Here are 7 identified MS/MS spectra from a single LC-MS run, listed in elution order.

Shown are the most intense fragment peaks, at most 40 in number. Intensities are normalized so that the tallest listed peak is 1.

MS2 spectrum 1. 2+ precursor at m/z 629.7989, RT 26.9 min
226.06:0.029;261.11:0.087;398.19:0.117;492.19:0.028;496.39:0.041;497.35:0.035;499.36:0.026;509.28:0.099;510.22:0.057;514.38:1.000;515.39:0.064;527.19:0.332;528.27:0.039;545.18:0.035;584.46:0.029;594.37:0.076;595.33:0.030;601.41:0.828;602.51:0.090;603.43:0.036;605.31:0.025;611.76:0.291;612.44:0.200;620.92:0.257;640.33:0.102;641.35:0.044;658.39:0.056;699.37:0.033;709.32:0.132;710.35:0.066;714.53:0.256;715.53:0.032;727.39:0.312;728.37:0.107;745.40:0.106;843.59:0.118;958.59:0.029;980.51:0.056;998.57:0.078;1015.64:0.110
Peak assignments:
mz,ion
226.06,b2-H2O
261.11,y2
398.19,b4-H2O
496.39,y5-H2O
499.36,y10-H2O²⁺
514.38,y5
515.39,y5 13C
527.19,b5-H2O
545.18,b5
584.46,y6-NH3
601.41,y6
602.51,y6 13C
620.92,prec-H2O²⁺
640.33,b6-H2O
658.39,b6
714.53,y7
715.53,y7 13C
727.39,b7-H2O
745.40,b7
843.59,y8
958.59,y9
980.51,b10-H2O
1015.64,y10
Putative peptide: ENGDELSPGVNK, 99%
Mods: none
Precursor neutral mass: 1257.583 Da

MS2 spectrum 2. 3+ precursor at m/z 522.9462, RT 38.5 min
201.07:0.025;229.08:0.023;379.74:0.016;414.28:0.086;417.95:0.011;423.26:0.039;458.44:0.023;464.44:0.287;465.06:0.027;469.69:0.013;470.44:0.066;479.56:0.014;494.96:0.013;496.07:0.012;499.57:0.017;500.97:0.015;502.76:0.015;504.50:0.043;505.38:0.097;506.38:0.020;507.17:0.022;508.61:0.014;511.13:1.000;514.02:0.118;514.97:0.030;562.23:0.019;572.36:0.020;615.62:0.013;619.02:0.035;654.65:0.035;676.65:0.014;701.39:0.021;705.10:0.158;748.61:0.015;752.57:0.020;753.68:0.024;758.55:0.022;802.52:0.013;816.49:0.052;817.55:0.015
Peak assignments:
mz,ion
201.07,y2-NH3
464.44,y14-H2O³⁺
654.65,y13²⁺
705.10,y14²⁺
Putative peptide: ASTANAIHNAGDLLAK, 90%
Mods: none
Precursor neutral mass: 1565.817 Da

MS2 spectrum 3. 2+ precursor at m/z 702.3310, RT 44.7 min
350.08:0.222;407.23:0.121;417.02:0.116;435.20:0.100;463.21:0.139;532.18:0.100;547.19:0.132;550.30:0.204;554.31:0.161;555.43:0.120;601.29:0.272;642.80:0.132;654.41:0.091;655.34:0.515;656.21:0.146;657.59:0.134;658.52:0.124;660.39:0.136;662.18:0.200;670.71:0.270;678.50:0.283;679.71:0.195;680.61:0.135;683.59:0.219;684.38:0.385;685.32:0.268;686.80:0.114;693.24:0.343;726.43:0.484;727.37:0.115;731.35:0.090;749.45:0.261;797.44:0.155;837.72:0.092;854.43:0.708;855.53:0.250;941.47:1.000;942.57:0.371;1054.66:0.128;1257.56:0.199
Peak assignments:
mz,ion
350.08,b3
407.23,y3
435.20,a4
463.21,b4
532.18,b5-H2O
550.30,b5
554.31,y4
601.29,y11²⁺
655.34,y5
656.21,y5 13C
660.39,b7-H2O
693.24,prec-H2O²⁺
726.43,y6
727.37,y6 13C
731.35,b8-H2O
749.45,b8
797.44,y7
854.43,y8
855.53,y8 13C
941.47,y9
942.57,y9 13C
1054.66,y10
1257.56,b12
Putative peptide: SDFISGAATM(ox)M(ox)IK, 99%
Mods: oxidation on M10 and oxidation on M11
Precursor neutral mass: 1402.647 Da

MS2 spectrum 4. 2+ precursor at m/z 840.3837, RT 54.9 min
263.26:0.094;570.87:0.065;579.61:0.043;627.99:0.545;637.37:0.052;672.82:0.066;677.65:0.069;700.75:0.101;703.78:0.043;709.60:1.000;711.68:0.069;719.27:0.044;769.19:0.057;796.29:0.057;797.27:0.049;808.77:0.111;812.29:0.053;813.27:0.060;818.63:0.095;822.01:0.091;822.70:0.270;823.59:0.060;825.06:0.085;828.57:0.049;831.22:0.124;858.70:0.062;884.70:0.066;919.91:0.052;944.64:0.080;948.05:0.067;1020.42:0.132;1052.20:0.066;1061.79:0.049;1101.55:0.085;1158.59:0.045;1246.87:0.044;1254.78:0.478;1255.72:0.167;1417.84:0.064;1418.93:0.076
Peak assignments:
mz,ion
263.26,b2
579.61,y10²⁺
627.99,y11²⁺
637.37,b5
700.75,y12-H2O²⁺
709.60,y12²⁺
831.22,prec-H2O²⁺
944.64,y8
1246.87,b10
1254.78,y11
1255.72,y11 13C
1417.84,y12
Putative peptide: YVYPNVFM(ox)SEADTK, 99%
Mods: oxidation on M8
Precursor neutral mass: 1678.753 Da

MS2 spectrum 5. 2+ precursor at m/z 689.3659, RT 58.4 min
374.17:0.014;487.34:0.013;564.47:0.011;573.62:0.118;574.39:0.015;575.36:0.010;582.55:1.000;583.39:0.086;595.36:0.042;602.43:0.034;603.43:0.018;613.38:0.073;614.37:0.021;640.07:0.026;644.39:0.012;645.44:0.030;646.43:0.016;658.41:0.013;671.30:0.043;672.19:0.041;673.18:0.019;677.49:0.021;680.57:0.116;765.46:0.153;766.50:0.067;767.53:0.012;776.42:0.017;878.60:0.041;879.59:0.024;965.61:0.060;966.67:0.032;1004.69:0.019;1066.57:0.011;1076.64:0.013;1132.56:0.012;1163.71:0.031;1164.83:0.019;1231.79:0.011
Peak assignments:
mz,ion
487.34,y4
573.62,y10-H2O²⁺
582.55,y10²⁺
595.36,b6-H2O
602.43,y5
603.43,y5 13C
613.38,b6
614.37,b6 13C
640.07,y11²⁺
680.57,prec-H2O²⁺
765.46,y6
766.50,y6 13C
776.42,b7
878.60,y7
879.59,y7 13C
965.61,y8
966.67,y8 13C
1163.71,y10
1164.83,y10 13C
Putative peptide: VDPTSIYDIQVK, 99%
Mods: none
Precursor neutral mass: 1376.717 Da

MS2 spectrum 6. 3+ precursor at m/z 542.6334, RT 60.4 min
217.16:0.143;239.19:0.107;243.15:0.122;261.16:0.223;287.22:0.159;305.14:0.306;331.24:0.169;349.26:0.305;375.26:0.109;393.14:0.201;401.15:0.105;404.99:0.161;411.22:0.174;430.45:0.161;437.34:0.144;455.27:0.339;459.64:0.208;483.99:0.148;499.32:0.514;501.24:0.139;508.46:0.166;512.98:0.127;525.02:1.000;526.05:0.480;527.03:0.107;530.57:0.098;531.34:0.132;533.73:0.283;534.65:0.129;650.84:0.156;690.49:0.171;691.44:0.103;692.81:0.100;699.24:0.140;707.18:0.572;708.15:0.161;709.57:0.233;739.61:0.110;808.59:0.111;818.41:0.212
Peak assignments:
mz,ion
404.99,b8²⁺
459.64,y8²⁺
650.84,y12²⁺
690.49,y6
707.18,y13²⁺
709.57,b7
808.59,b8
818.41,y7
Putative peptide: NVIVLGLVQDENGQK, 90%
Mods: none
Precursor neutral mass: 1624.878 Da

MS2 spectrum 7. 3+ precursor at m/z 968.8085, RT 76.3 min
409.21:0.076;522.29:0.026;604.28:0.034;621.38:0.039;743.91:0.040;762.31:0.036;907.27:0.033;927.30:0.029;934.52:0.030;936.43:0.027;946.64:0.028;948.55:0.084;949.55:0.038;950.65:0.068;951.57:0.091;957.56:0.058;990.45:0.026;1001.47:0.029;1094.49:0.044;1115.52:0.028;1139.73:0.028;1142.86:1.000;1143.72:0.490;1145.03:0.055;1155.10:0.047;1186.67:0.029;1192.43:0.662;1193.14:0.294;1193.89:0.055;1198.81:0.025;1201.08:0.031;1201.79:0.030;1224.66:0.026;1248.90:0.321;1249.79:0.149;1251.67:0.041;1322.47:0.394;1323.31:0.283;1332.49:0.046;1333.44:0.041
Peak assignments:
mz,ion
409.21,b3
522.29,b4
604.28,b5-NH3
621.38,b5
934.52,b8
1139.73,y10
1142.86,y20²⁺
1192.43,y21²⁺ or b10
1248.90,y22²⁺
1322.47,y23²⁺
Putative peptide: NM(ox)FIVPTDEELANFKPDFVVYNASK, 90%
Mods: oxidation on M2
Precursor neutral mass: 2903.404 Da

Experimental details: Seven gut bacterial species were grown in YCFA medium with wheat straw fiber or fructose as single cultures, pairwise cultures and four-member consortia to test how community partners reshape each species' proteome. Cell pellets and culture supernatants were profiled by GeLC-MS/MS or fractionated shotgun proteomics. Protein cleavage by trypsin. The peptide ions were fragmented by CID. Expect fragment mass errors of up to 0.5 m/z.